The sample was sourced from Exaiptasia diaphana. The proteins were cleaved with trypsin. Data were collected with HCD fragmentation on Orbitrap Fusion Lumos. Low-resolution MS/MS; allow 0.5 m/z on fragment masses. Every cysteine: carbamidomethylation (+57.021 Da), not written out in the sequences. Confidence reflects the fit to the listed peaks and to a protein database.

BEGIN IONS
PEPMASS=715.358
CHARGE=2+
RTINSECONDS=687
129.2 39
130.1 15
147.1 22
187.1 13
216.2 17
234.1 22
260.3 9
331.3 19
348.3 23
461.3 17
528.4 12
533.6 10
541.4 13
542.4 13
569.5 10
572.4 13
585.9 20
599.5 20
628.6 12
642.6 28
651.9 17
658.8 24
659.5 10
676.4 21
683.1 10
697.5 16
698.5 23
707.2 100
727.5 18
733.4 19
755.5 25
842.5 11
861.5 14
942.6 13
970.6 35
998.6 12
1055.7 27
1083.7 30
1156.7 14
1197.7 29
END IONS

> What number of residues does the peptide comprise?
13 amino acid residues.

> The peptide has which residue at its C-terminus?
Lysine, K.

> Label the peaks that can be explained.
129.2: y(1)-H2O | 147.1: y(1) | 260.3: y(2) | 331.3: y(3) | 541.4: a(5) or b(10)-H2O++ | 585.9: b(11)++ | 658.8: y(12)++ | 676.4: y(6) | 697.5: b(6) | 733.4: y(7) | 861.5: y(8) | 998.6: y(9) | 1156.7: y(11)

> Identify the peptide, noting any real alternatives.
ICSAHKGTEDALK
How sure: 99%

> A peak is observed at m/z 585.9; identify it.
The signal at m/z 585.9 corresponds to b(11)++, namely the first 11 residues (ICSAHKGTEDA), charge 2+.

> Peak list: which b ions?
b6 and b11.